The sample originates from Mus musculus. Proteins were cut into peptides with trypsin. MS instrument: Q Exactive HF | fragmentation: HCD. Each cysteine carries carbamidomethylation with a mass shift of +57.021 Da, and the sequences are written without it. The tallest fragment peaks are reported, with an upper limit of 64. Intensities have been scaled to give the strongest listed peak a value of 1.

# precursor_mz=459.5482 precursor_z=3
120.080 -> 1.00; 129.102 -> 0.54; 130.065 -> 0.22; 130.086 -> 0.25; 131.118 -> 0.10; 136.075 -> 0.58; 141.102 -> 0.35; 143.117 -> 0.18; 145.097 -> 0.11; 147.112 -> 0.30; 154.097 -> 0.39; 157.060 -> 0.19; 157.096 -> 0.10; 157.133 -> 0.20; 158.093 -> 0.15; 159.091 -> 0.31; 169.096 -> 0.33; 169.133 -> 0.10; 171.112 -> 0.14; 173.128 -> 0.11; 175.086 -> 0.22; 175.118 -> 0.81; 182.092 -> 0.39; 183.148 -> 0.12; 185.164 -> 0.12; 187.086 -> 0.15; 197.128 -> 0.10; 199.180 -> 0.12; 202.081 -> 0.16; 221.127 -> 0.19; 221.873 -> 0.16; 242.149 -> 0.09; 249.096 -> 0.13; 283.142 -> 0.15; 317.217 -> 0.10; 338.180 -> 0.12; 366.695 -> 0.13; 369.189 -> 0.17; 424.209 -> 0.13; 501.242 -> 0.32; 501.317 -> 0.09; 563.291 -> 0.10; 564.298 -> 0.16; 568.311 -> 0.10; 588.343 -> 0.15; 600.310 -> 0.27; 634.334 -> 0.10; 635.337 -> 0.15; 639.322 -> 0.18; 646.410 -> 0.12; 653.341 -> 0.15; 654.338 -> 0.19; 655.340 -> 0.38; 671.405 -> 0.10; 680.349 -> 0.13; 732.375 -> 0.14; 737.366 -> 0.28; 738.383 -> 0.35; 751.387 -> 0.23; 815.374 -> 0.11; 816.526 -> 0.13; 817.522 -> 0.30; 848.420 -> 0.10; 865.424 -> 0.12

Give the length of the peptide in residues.
Residue count: 10.

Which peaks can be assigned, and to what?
[(175.118, "y_1 +R"), (338.180, "y_2 +Y"), (501.242, "y_3 +Y"), (600.310, "y_4 +V"), (737.366, "y_5 +H"), (369.189, "y_5++"), (865.424, "y_6 +Q"), (202.081, "b_2 +SN"), (158.093, "y_1-NH3"), (120.080, "Imm-F"), (136.075, "Imm-Y")]

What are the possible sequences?
SNYFQHVYYR
Probability correct: 0.99

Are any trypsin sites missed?
None were missed.

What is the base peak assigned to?
mz=120.080; ion=Imm-F; description=the immonium ion of phenylalanine

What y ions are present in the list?
y1, y2, y3, y4, y5 and y6.